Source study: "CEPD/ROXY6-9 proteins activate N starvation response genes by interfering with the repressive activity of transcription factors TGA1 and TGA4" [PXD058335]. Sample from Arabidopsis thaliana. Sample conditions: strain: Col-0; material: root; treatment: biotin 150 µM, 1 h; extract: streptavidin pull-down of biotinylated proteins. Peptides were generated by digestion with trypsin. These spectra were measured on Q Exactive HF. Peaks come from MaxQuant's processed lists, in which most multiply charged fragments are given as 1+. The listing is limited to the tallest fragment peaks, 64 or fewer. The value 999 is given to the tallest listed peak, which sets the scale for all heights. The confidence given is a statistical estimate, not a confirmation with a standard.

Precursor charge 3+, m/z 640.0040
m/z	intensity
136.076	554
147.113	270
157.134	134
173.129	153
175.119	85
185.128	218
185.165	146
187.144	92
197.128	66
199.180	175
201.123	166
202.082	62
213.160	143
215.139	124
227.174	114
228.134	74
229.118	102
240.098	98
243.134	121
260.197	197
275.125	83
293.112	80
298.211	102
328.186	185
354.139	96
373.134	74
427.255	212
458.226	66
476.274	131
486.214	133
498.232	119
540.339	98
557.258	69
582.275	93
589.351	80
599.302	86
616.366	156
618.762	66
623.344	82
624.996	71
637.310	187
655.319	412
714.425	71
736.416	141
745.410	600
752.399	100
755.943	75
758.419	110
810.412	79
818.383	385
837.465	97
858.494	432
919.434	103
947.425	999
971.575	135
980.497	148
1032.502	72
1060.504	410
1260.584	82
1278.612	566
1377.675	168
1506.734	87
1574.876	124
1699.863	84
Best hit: RFYSTYELLEENIIK (prob. 0.99)
PTMs: none
Chemical formula: C89H136N20O27
Calculated monoisotopic mass: 1916.9884 Da
Precursor mass error: +0.9 ppm
Matched intensity: 53%
Bond coverage: 9 of 14
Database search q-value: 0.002
Order taken from the database: R1-T5, E11-N12
Fragment assignments: y(1) +K at 147.113, y(2) +I at 260.197, y(3)(2+) +I at 187.144, y(5) +EN at 616.366, y(6) +E at 745.410, y(7) +L at 858.494, y(8) +L at 971.575, b(5) at 655.319, b(6) +Y at 818.383, b(7) +E at 947.425, b(8) +L at 1060.504, y(10)-H2O(2+) at 623.344, b(5)-H2O at 637.310, a(7) at 919.434, internal LL-CO at 199.180, internal EL-CO at 215.139, internal LL at 227.174, internal NI at 228.134, internal EL at 243.134, internal YE at 293.112, internal EEN at 373.134, imm. Y at 136.076